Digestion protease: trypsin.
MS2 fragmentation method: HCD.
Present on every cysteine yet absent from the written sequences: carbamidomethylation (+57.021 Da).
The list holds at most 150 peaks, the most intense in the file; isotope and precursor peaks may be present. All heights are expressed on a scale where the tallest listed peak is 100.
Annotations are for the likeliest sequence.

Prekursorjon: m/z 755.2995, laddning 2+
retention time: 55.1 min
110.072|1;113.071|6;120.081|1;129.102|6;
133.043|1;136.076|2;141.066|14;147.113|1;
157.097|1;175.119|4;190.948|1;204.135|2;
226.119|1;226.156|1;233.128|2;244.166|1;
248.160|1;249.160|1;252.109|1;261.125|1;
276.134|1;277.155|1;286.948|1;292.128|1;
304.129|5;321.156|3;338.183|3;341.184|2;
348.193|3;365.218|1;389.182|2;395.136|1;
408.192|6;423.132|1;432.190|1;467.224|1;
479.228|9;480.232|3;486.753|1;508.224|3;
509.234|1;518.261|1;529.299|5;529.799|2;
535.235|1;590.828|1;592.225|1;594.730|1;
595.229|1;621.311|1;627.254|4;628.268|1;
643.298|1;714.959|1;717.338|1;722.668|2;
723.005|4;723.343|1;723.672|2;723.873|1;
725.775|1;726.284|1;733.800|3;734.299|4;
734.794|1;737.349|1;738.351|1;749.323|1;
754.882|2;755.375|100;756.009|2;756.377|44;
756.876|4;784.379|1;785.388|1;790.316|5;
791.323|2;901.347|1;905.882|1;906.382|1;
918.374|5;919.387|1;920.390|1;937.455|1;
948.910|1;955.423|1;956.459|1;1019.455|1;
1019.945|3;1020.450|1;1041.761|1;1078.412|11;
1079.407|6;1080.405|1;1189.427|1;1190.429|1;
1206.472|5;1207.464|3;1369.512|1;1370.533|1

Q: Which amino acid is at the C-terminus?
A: R, that is, arginine.

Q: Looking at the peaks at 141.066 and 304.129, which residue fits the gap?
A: The gap comes to 163.063. The residue that fits is tyrosine (Y), residue mass 163.063.

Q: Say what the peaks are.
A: 113.071 [a1] | 133.043 [immonium C(cam)] | 136.076 [immonium Y] | 141.066 [b1] | 175.119 [y1] | 276.134 [a2] | 292.128 [internal YQ] | 304.129 [b2] | 321.156 [y2-NH3] | 338.183 [y2] | 432.190 [b3] | 467.224 [y3] | 592.225 [b4] | 594.730 [y8-H2O^2] | 595.229 [y8-H2O^2 iso1] | 627.254 [y4] | 790.316 [y5] | 791.323 [y5 iso1] | 901.347 [y6-NH3] | 918.374 [y6] | 1078.412 [y7] | 1079.407 [y7 iso1] | 1080.405 [y7 iso2] | 1189.427 [y8-NH3] | 1190.429 [y8-NH3 iso1] | 1206.472 [y8] | 1369.512 [y9]

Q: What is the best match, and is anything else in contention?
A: (carb)-PYQCQYCEYR 0.99

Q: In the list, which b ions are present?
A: b1, b2, b3 and b4.

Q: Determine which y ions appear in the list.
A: y1, y2, y3, y4, y5, y6, y7, y8 and y9.

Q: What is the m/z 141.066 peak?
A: The peak at m/z 141.066 is b1: the first residue (P), charge 1+.

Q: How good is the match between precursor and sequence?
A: The m/z should be 755.2979 in theory, so the error is +2.1 ppm.